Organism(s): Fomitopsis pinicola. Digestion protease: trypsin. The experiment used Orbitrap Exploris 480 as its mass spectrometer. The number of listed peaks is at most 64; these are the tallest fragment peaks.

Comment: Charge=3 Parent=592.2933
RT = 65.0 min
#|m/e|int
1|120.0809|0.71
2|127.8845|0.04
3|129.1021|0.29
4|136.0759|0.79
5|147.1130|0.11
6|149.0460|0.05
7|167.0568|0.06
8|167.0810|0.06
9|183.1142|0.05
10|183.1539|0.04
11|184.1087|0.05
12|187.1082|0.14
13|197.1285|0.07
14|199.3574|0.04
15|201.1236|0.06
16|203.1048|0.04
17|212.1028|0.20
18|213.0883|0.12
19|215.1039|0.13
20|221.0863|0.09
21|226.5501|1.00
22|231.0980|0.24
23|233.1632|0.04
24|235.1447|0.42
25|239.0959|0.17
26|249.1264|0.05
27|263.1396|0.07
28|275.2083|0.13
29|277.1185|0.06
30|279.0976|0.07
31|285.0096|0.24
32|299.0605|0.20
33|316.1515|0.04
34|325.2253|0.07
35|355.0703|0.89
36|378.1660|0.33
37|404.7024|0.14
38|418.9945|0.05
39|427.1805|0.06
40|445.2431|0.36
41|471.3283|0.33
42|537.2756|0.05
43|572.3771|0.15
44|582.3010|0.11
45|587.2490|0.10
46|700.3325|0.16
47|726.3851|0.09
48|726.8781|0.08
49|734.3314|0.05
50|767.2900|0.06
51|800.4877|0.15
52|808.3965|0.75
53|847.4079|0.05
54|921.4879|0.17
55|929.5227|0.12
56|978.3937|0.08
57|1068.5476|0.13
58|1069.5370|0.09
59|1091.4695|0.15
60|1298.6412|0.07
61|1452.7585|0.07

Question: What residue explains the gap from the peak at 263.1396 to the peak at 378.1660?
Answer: The residue matching the gap of 115.0264 is aspartate (D), residue mass 115.0269.

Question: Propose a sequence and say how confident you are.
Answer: VYDVTEFLPEHPGGSK [99%]

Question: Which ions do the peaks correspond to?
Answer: 120.0809: Imm-F; 129.1021: y1-H2O; 136.0759: Imm-Y; 147.1130: y1; 212.1028: internal PGG; 235.1447: a2; 263.1396: b2; 316.1515: internal DVT; 378.1660: b3; 404.7024: y8²⁺; 445.2431: y5; 582.3010: y6; 808.3965: y8; 921.4879: y9; 1068.5476: y10; 1298.6412: y12

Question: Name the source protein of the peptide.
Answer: L-lactate dehydrogenase (cytochrome) (DAEQUDRAFT_809145, A0A165SN93, Daedalea quercina), residues 27 to 42 (not unique: other genes encoding it, 3).

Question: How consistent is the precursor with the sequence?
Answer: The expected m/z is 592.2931, making the error +0.4 ppm.

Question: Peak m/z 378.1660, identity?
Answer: m/z: 378.1660 | Ion: b3 | Description: the first 3 residues (VYD), charge 1+

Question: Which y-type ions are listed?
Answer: y1, y5, y6, y8, y9, y10 and y12.